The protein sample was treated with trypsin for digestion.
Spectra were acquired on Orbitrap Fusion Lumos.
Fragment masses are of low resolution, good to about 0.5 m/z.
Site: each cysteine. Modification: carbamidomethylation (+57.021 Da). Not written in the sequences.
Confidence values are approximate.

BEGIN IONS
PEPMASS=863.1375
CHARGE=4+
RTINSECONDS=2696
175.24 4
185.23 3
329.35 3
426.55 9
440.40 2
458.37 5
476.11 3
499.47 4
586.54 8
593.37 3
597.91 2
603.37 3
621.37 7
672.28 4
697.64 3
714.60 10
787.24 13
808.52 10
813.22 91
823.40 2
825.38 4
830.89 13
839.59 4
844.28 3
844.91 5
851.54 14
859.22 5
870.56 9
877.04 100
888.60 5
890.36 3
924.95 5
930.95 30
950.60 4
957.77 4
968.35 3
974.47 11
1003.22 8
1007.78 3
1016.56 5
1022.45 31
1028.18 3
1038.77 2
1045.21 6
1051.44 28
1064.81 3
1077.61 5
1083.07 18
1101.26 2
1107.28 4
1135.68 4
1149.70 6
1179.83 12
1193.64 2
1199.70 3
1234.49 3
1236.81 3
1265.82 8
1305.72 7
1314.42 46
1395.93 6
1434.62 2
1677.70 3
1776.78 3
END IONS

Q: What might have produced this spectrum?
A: MAPSGSEYPGDGSAESRDYVAENEVHQSPGGIR (secure, 99%)

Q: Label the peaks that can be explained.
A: y25++ 1314.42; y26+++ 930.95; y8+ 851.54; y22++ 1179.83; y7+ 714.60; y8++ or b5-H2O+ 426.55; y6+ 586.54; y24++ 1265.82; b12+ 1149.70; y26++ 1395.93; y5+ 499.47; y23+++ 825.38; y9+ 950.60; y18+++ 672.28; y18++ 1007.78; y9++ 476.11; b21++ 1064.81; b13+ 1236.81; b2-H2O+ 185.23; y11+ 1193.64; b8+ 823.40

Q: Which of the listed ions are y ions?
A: y5, y6, y7, y8, y9, y11, y18, y22, y23, y24, y25 and y26.

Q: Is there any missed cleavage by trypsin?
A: Yes: after R17 (1 in all).